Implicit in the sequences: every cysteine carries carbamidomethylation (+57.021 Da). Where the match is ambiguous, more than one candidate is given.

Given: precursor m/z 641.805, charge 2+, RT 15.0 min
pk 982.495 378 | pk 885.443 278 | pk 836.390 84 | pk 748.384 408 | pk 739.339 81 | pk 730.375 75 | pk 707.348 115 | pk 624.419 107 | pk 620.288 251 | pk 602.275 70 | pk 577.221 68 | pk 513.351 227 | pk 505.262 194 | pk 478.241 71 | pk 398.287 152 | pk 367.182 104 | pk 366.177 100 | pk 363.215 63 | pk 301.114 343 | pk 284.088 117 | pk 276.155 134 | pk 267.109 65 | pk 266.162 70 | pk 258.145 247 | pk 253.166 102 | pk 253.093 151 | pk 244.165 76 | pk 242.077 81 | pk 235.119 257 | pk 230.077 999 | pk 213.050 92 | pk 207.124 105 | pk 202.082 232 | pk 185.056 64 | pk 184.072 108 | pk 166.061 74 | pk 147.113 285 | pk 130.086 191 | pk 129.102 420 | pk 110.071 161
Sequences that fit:
* NDAPHKN(+0.98)TQEK | 95%
Mods: deamidation on N7 | Calculated monoisotopic mass: 1281.5949 Da | Bonds covered: 8 of 10 | From protein: Delta(14)-sterol reductase LBR (LBR, Q14739) | Protein positions: 142-152 | Residues whose order the peaks leave open: N1-D2, T8-Q9
Ions assigned:
m/z 147.113: y1 +K
m/z 276.155: y2 +E
m/z 505.262: y4 +TQ
m/z 620.288: y5 +N(+0.98)
m/z 748.384: y6 +K
m/z 885.443: y7 +H
m/z 982.495: y8 +P
m/z 230.077: b2 +ND
m/z 301.114: b3 +A
m/z 129.102: y1-H2O
m/z 130.086: y1-NH3
m/z 258.145: y2-H2O
m/z 602.275: y5-H2O
m/z 730.375: y6-H2O
m/z 213.050: b2-NH3
m/z 284.088: b3-NH3
m/z 202.082: a2
m/z 207.124: int(PH-CO)
m/z 235.119: int(PH)
m/z 266.162: int(HK)
m/z 363.215: int(PHK)
m/z 478.241: int(PHKN(+0.98))
m/z 707.348: int(PHKN(+0.98)TQ)
m/z 110.071: imm H

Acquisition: Taxon: Homo sapiens. Experimental condition: clinical group: histologically normal; time: adult; material: CD4+ T cells; extract: basic reversed-phase peptide fractionation; method: basic reversed-phase fractionation, LTQ Orbitrap Velos; fraction: 16. Digestion protease: trypsin. The technique used to fragment the peptides was HCD.